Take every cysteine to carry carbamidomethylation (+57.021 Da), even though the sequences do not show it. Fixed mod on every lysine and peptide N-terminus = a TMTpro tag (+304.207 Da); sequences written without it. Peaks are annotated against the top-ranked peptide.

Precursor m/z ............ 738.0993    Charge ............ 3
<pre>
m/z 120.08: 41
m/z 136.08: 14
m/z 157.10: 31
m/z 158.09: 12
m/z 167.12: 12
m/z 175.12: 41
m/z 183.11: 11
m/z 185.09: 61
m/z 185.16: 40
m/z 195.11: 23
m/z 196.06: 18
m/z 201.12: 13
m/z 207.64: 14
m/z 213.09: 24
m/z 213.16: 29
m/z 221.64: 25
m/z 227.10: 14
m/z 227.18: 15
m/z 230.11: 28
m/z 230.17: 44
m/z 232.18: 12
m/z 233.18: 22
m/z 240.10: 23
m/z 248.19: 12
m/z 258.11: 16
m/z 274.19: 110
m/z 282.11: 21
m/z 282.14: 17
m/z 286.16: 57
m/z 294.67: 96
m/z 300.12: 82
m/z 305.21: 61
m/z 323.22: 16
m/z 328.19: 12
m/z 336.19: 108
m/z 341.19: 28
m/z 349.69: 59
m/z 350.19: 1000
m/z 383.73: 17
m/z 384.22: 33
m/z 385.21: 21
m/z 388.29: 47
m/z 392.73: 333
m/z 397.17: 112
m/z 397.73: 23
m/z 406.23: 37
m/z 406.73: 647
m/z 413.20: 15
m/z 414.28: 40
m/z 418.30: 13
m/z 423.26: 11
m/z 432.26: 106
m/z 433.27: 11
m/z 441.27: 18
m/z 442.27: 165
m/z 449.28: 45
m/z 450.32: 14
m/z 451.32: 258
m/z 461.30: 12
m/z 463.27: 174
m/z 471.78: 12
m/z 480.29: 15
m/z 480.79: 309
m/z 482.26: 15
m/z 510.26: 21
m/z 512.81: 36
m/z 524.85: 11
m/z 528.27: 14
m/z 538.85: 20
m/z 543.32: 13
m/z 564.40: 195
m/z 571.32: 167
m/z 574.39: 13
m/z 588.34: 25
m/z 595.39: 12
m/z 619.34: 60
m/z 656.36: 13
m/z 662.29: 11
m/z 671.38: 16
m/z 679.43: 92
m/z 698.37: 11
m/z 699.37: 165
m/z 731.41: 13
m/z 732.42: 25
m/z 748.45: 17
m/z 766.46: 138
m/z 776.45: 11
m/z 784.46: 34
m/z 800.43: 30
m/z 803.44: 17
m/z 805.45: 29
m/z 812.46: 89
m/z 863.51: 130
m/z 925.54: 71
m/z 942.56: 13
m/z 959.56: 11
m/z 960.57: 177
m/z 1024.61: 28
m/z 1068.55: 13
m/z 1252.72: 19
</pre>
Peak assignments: 451.32 [y1+ +K], 564.40 [y2+ +L], 679.43 [y3+ +D], 766.46 [y4+ +S], 863.51 [y5+ +P], 432.26 [y5++], 960.57 [y6+ +P], 480.79 [y6++], 442.27 [b1+ +H], 221.64 [b1++], 571.32 [b2+ +E], 286.16 [b2++], 699.37 [b3+ +Q], 350.19 [b3++], 812.46 [b4+ +I], 406.73 [b4++], 925.54 [b5+ +L], 463.27 [b5++], 1024.61 [b6+ +V], 512.81 [b6++], 1252.72 [b8+ +LD], 748.45 [y4-H2O+], 423.26 [y5-H2O++], 942.56 [y6-H2O+], 471.78 [y6-H2O++], 341.19 [b3-H2O++], 397.73 [b4-H2O++], 414.28 [a1+], 543.32 [a2+], 671.38 [a3+], 784.46 [a4+], 732.42 [parent-NH3+++], 157.10 [int PS-CO], 167.12 [int PP-CO], 185.09 [int PS], 185.16 [int LV-CO], 195.11 [int PP], 213.09 [int DP], 213.16 [int LV], 227.18 [int IL], 230.11 [int EQ-CO], 240.10 [int EQ-H2O], 258.11 [int EQ], 282.11 [int PSD-H2O], 282.14 [int PPS], 300.12 [int PSD], 328.19 [int VLD], 397.17 [int DPPS], 413.20 [int PSDL], 441.27 [int LVLD], 510.26 [int PPSDL], 305.21 [cleaved tag]
Suggested sequence: HEQILVLDPPSDLK
Confidence: 99%
Lower-ranked matches: none
Modifications: only the fixed ones
Formula: C88[13C]14H168N20[15N]4O29
Calculated mass: 2211.2760 Da
Protein: Vesicle-associated membrane protein-associated protein A (Vapa, Q9Z270)
Order taken from the database: L7-D8

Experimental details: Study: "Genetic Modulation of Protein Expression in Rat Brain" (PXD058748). Species of origin: Rattus norvegicus. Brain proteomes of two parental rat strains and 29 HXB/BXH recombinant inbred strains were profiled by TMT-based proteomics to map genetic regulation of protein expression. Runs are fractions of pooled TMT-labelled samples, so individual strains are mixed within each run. Recorded for this sample: material: whole brain. Proteins were cut into peptides with trypsin. MS/MS on Orbitrap Fusion, fragmentation by HCD.